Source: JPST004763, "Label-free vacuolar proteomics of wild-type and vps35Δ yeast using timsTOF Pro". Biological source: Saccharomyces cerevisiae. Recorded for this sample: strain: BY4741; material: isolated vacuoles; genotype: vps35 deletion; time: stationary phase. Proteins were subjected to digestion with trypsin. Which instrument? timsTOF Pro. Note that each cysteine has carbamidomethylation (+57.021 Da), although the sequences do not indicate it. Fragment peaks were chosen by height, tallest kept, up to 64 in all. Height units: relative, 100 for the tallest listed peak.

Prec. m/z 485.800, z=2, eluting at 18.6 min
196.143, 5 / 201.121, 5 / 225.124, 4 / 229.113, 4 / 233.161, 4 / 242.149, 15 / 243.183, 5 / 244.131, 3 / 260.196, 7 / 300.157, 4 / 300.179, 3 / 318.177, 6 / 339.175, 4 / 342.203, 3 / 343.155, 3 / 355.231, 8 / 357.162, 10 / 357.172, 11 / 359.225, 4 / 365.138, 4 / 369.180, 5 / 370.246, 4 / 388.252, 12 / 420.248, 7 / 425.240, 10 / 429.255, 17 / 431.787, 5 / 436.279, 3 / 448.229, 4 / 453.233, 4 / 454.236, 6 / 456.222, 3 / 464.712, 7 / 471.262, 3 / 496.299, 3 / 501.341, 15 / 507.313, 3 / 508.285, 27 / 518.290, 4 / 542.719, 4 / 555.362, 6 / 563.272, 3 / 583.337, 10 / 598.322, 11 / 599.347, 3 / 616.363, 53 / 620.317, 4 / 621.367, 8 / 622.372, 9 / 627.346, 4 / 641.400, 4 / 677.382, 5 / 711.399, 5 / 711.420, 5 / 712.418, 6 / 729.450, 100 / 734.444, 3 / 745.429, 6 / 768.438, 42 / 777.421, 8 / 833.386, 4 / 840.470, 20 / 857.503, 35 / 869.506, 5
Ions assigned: y2 +LK (260.196), y3 +Q (388.252), y4 +L (501.341), y5 +D (616.363), y6 +L (729.450), y7 +Q (857.503), y7(2+) (429.255), b2 +LQ (242.149), b3 +L (355.231), b5 +DL (583.337), b6 +Q (711.399), y5-NH3 (599.347), y6-NH3 (712.418), y7-NH3 (840.470), y7-H2O(2+) (420.248), b2-NH3 (225.124), b4-NH3 (453.233), internal LDL (342.203), internal QLD (357.172)
Likeliest peptide: LQLDLQLK
How sure: 99%
Modifications: none; Intensity explained: 54%; Neutral mass: 969.585 Da; Residues the ladder does not order: L7-K8